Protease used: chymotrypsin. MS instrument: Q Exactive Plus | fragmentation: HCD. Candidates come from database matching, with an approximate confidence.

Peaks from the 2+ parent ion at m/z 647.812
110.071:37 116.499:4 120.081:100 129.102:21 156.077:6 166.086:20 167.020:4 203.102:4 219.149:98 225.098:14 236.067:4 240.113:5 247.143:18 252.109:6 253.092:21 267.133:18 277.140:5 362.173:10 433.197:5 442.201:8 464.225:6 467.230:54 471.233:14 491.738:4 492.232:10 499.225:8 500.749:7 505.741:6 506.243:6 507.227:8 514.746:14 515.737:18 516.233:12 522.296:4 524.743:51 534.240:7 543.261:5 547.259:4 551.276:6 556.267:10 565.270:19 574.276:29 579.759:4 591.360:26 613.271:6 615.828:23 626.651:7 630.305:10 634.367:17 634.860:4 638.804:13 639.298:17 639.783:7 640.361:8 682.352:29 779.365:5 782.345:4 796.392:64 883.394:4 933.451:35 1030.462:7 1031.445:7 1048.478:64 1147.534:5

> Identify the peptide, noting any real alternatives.
* FVDHNSRATTF: high, 99%

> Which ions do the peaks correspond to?
120.081 imm(F)
219.149 a2
796.392 y7
1048.478 y9
467.230 y8^2
524.743 y9^2
110.071 imm(H)
933.451 y8
574.276 y10^2
682.352 y6
253.092 internal DH
166.086 y1
565.270 b10^2
247.143 b2
267.133 y2
515.737 y9-H2O^2
639.298 p-NH3^2
471.233 a4
514.746 b9^2
225.098 internal DH-CO
638.804 p-H2O^2
516.233 y9-NH3^2
362.173 b3
556.267 b10-H2O^2
499.225 b4
1030.462 y9-H2O
1031.445 y9-NH3
506.243 b9-H2O^2 M+1
464.225 b8^2
613.271 b5
505.741 b9-H2O^2
252.109 internal HN
779.365 y7-NH3
203.102 internal TT

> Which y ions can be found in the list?
y1, y2, y6, y7, y8, y9 and y10.

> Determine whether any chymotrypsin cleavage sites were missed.
1 skipped, after F1.

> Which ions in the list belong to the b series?
b2, b3, b4, b5, b8, b9 and b10.

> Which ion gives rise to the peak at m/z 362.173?
That peak, m/z 362.173, is b3: the first 3 residues (FVD), charge 1+.